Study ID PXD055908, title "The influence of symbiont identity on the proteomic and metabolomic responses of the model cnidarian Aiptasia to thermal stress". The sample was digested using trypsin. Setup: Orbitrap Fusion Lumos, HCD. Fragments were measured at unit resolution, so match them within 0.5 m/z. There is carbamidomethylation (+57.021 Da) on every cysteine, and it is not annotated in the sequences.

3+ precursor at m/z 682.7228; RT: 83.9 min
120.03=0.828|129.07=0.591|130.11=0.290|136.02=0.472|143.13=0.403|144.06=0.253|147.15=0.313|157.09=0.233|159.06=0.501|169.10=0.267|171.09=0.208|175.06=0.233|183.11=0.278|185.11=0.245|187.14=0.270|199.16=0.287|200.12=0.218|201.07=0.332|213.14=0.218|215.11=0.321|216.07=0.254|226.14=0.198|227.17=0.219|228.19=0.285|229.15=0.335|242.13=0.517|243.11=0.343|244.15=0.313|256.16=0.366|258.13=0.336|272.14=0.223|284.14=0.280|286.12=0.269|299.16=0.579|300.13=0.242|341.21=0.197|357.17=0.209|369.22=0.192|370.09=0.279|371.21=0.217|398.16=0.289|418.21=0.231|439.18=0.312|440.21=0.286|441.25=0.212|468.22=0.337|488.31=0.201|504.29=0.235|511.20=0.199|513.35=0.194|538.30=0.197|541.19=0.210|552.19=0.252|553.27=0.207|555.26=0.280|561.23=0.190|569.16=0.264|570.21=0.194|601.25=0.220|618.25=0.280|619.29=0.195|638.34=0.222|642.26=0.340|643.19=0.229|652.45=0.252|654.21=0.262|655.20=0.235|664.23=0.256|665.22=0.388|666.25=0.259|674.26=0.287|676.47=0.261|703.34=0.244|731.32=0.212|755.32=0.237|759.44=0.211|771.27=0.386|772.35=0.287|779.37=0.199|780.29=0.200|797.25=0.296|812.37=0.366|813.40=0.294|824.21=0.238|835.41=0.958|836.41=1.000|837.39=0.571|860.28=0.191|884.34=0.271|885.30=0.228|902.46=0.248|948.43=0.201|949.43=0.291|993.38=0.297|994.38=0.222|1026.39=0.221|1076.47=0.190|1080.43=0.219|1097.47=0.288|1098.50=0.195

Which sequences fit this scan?
KGTELLLGVDALGLNIYEK (high, 99%)

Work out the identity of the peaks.
  147.15 y1+
  439.18 y3+
  552.19 y4+
  779.37 y6+
  836.41 y7+
  949.43 y8+
  759.44 y14++
  642.26 b6+
  755.32 b7+
  812.37 b8+
  1097.47 b11+
  129.07 y1-H2O+
  169.10 b2-NH3+
  511.20 b5-H2O+ or y9++
  136.02 immonium Y
  837.39 y7+ M+1
  1098.50 b11+ M+1

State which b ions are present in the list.
b6, b7, b8 and b11.

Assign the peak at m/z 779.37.
The ion observed at m/z 779.37 is y6+. It represents the last 6 residues (LNIYEK), charge 1+.

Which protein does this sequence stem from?
FERM domain-containing protein (A0A913X903), residues 211 to 229.